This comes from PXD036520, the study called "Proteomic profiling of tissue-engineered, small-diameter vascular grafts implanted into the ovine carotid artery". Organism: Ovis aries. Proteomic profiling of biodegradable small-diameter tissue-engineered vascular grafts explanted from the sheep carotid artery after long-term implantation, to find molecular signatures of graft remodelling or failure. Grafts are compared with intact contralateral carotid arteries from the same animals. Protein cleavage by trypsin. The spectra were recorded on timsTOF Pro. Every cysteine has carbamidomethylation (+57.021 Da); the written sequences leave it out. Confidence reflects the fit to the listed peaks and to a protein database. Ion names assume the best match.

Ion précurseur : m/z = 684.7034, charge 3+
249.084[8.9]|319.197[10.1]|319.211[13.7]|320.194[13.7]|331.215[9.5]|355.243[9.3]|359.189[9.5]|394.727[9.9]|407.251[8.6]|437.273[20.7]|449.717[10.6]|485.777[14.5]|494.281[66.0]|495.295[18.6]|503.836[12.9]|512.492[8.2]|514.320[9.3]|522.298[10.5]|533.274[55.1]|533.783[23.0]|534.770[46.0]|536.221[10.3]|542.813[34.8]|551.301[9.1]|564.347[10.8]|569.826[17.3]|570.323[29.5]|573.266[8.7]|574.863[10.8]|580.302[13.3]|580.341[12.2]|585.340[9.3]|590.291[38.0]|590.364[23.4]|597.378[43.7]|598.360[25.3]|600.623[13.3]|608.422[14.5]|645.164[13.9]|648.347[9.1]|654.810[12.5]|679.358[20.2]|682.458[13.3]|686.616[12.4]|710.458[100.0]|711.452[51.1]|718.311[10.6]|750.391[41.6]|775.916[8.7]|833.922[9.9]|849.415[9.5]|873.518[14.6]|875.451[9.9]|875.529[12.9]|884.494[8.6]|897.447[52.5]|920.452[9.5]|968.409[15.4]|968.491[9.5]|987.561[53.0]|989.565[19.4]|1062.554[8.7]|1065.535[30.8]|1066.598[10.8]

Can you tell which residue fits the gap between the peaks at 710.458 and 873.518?
The spacing comes out at 163.060. That corresponds to tyrosine (Y), residue mass 163.063.

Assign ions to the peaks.
319.197 → y3 +TAK
750.391 → y7
897.447 → y8 +F
968.491 → y9 +A
1065.535 → y10 +P
533.274 → y10 2+
590.291 → y11 2+ +N
849.415 → y15 2+
355.243 → b3 +VRV
597.378 → b5 +EL
710.458 → b6 +L
873.518 → b7 +Y
987.561 → b8 +N
494.281 → b8 2+
542.813 → b9 2+ +P
775.916 → y14-H2O 2+
580.341 → b5-NH3
485.777 → b8-NH3 2+
1066.598 → b9-H2O
569.826 → b10-NH3 2+
682.458 → a6

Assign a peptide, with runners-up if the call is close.
VRVELLYNPAFCSLATAK
Probability correct: 99%